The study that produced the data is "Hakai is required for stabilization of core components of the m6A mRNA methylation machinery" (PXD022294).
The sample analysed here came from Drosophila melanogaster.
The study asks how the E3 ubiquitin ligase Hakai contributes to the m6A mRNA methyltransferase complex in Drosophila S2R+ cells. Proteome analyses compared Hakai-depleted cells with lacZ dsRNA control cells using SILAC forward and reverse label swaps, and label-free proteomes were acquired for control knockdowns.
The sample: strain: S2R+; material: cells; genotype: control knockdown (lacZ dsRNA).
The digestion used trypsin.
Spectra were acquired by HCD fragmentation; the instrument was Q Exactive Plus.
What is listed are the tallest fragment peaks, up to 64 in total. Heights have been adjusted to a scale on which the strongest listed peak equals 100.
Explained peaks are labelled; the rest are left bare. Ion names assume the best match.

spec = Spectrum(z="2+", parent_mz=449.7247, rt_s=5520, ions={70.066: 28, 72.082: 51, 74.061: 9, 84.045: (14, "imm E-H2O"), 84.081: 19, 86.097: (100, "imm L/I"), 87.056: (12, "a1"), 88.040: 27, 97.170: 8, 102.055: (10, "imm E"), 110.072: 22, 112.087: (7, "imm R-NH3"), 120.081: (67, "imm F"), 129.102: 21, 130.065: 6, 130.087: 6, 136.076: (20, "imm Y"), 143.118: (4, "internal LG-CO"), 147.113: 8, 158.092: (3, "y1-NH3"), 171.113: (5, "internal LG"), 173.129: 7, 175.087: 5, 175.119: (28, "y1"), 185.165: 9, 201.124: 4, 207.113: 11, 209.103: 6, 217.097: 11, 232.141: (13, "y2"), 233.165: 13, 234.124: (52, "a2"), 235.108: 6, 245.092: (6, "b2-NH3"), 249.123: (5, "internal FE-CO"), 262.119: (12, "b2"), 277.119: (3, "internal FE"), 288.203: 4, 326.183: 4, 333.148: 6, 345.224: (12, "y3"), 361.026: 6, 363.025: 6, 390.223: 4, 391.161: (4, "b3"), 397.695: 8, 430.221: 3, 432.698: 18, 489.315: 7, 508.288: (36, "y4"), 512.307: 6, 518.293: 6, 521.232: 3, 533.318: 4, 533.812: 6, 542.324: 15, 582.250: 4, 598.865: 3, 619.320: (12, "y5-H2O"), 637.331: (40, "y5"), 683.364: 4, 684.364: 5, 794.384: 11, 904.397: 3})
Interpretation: NFEYLGR (confidence 99%)
Elemental formula: C41H59N11O12; Matched intensity: 53%; Cleavages seen: 5 of 6; Protein: DNA polymerase delta catalytic subunit (PolD1, P54358); Protein positions: 401-407; Organism: Drosophila melanogaster; Measured neutral mass: 897.435 Da